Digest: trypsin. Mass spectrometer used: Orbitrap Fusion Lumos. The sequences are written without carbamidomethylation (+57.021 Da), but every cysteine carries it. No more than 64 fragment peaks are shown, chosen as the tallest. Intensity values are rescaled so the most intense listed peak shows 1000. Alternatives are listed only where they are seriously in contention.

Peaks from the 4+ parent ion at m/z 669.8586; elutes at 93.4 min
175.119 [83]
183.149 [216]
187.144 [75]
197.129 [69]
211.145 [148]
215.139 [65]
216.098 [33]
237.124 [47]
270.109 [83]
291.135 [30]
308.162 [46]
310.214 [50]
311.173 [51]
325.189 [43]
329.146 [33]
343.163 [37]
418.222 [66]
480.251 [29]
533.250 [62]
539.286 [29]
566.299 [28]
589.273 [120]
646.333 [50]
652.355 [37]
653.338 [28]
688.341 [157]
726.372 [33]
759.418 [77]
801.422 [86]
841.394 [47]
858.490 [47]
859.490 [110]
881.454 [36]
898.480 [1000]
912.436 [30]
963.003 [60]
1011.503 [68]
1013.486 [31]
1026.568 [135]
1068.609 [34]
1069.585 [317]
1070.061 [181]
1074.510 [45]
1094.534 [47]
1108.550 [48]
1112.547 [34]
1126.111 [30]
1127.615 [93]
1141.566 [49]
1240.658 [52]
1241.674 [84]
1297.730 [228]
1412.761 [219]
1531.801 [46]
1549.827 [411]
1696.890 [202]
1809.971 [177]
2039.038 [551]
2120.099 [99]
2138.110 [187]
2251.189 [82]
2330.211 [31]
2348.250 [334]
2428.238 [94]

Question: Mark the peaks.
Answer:
y8 898.48
y18 2039.04
b14 1549.83
y21 2348.25
y12 1297.73
y13 1412.76
internal-PI-28 183.15
y15 1696.89
y19 2138.11
y16 1809.97
y6 688.34
internal-PI 211.15
y9 1026.57
y5 589.27
y19-18 2120.10
b10 1127.62
y7 801.42
y1 175.12
y20 2251.19
a2 187.14
b2-18 197.13
y18-17(2+) 1011.50
b2 215.14
y17(2+) 963.00
b3-18 311.17
internal-PIV 310.21
b14-18 1531.80
internal-NPI 325.19
internal-NDL 343.16
y8-17 881.45
internal-VND 329.15
internal-TN 216.10
y21-18 2330.21
y20(2+) 1126.11
internal-PIVND 539.29
y15(3+) 566.30

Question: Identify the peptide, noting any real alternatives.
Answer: ITNPIVNDLFHDGLTKPLVNNADR - 0.99

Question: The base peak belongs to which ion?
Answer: Peak m/z 898.480 -> y8: the last 8 residues (PLVNNADR), charge 1+.

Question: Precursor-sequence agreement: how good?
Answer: Compared with the calculated m/z (669.8581), the error amounts to +0.8 ppm.

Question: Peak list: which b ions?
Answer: b2, b10 and b14.